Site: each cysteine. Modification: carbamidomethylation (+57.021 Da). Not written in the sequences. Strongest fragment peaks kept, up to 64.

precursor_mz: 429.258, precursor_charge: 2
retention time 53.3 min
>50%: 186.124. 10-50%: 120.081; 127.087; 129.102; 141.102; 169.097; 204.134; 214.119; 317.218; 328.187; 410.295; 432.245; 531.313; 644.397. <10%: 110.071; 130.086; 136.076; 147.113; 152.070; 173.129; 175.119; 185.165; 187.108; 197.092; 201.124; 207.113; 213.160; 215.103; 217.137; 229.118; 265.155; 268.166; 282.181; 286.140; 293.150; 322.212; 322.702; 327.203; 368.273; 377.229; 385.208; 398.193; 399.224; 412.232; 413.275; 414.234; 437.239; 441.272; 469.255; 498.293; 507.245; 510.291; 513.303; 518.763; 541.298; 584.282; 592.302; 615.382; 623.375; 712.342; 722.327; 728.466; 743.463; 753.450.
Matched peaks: 147.113 is y1 +K; 204.134 is y2 +G; 317.218 is y3 +L; 432.245 is y4 +D; 531.313 is y5 +V; 644.397 is y6 +I; 322.702 is y6^2; 743.463 is y7 +V; 214.119 is b2 +NV; 327.203 is b3 +I; 541.298 is b5 +VD; 129.102 is y1-H2O; 130.086 is y1-NH3; 187.108 is y2-NH3; 414.234 is y4-H2O; 513.303 is y5-H2O; 197.092 is b2-NH3; 186.124 is a2; 185.165 is internal VI-CO; 201.124 is internal DL-CO; 213.160 is internal VI; 215.103 is internal VD; 229.118 is internal DL; 286.140 is internal DLG; 328.187 is internal IVD; 385.208 is internal VDLG; 441.272 is internal IVDL
Sequence: NVIVDLGK
P(correct): 99%
Competing matches: -
Modifications: none | Molecular formula: C38H68N10O12 | Calculated monoisotopic mass: 856.5018 Da | Intensity explained: 71% | Bonds covered: 7 of 7 | From protein: Transcription termination/antitermination protein NusA (nusA, A0A857DFZ6) | Neutral mass: 856.501 Da | Order taken from the database: none

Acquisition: The peptides result from digestion with trypsin. The instrument in this experiment was Orbitrap Exploris 480; ions were fragmented by HCD.